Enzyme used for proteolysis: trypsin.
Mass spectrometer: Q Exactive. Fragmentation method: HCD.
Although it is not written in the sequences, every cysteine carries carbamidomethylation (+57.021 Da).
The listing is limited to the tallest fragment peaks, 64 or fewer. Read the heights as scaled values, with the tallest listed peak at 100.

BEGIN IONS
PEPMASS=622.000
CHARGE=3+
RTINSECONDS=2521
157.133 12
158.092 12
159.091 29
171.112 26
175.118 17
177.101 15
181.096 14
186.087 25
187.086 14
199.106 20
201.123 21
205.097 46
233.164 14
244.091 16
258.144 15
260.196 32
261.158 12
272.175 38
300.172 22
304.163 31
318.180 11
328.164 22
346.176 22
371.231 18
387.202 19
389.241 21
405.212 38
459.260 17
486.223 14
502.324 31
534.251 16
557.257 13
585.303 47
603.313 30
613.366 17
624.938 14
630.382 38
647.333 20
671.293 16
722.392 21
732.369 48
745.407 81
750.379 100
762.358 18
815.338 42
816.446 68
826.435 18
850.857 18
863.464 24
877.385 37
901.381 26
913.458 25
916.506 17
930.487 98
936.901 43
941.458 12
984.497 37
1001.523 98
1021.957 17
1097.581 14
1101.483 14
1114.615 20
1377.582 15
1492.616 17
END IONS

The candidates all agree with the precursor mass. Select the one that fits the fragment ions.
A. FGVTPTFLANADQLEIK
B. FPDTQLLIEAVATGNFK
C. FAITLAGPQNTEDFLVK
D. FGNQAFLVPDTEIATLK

FGVTPTFLANADQLEIK, labeled A. Matching b and y ions: 15 for A, 0 for B, 0 for C and 2 for D.

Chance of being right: 0.99
What each peak is:
260.20  y2
389.24  y3
502.32  y4
630.38  y5
745.41  y6
816.45  y7
930.49  y8
1001.52  y9
1114.62  y10
205.10  b2
304.16  b3
405.21  b4
603.31  b6
750.38  b7
863.46  b8
371.23  y3-H2O
913.46  y8-NH3
984.50  y9-NH3
1097.58  y10-NH3
187.09  b2-H2O
387.20  b4-H2O
585.30  b6-H2O
732.37  b7-H2O
177.10  a2
158.09  internal AN-CO
171.11  internal TP-CO
181.10  internal TP-H2O
186.09  internal AN
199.11  internal TP
201.12  internal VT
233.16  internal FL-CO
244.09  internal DQ
258.14  internal GVT
261.16  internal FL
328.16  internal PTF-H2O
346.18  internal PTF
459.26  internal PTFL